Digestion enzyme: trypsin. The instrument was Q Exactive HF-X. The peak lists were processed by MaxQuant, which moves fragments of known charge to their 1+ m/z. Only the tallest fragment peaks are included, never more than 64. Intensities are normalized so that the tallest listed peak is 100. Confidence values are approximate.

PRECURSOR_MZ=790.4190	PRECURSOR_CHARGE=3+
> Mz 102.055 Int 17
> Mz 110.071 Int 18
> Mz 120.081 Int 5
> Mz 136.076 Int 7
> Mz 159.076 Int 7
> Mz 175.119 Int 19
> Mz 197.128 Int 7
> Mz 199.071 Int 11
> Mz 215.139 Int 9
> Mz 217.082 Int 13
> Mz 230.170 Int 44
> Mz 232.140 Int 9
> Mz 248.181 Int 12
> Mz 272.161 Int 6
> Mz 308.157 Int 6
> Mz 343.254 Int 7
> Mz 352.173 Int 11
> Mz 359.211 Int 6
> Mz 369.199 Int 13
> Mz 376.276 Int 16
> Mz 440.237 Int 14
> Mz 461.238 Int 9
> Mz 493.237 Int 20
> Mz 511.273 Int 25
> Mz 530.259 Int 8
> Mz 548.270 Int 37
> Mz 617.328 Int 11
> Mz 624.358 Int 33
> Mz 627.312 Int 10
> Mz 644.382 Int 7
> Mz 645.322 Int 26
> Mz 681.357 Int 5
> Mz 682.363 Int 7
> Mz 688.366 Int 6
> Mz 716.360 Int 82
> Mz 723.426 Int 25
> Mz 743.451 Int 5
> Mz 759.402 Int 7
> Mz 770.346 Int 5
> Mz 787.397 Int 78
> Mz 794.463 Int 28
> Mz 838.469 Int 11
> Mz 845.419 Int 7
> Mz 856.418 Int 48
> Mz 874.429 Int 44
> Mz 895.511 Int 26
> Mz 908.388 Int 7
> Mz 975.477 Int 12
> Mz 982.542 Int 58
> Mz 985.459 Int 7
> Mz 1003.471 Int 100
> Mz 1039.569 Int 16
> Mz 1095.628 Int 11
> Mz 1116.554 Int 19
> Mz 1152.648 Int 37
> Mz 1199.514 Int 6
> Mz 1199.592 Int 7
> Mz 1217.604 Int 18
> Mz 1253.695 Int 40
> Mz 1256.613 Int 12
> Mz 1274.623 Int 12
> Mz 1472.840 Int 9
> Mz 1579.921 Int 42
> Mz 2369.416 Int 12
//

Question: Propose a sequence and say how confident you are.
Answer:
1. [+229.1629]-AC[+57.0215]SPAASEITGLSTAVLAAHGR, probability 0.99

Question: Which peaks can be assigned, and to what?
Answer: 102.055 = E immonium | 110.071 = H immonium | 159.076 = internal-AS | 175.119 = y1 | 197.128 = internal-IT-H2O | 199.071 = internal-SE-H2O | 215.139 = internal-IT | 217.082 = internal-SE | 230.170 = intact tag | 232.140 = y2 | 272.161 = internal-ITG | 352.173 = y3-NH3 | 369.199 = y3 | 440.237 = y4 | 461.238 = b2 | 511.273 = y5 | 530.259 = b3-H2O | 548.270 = b3 | 617.328 = a4 | 624.358 = y6 | 627.312 = b4-H2O | 645.322 = b4 | 688.366 = a5 | 716.360 = b5 | 723.426 = y7 | 759.402 = a6 | 787.397 = b6 | 794.463 = y8 | 856.418 = b7-H2O | 874.429 = b7 | 895.511 = y9 | 975.477 = a8 | 982.542 = y10 | 985.459 = b8-H2O | 1003.471 = b8 | 1095.628 = y11 | 1116.554 = b9 | 1152.648 = y12 | 1199.592 = b10-H2O | 1217.604 = b10 | 1253.695 = y13 | 1256.613 = b11-H2O | 1274.623 = b11

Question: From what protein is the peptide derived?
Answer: Three-prime repair exonuclease 1 (TREX1, Q9NSU2), residues 76 to 97.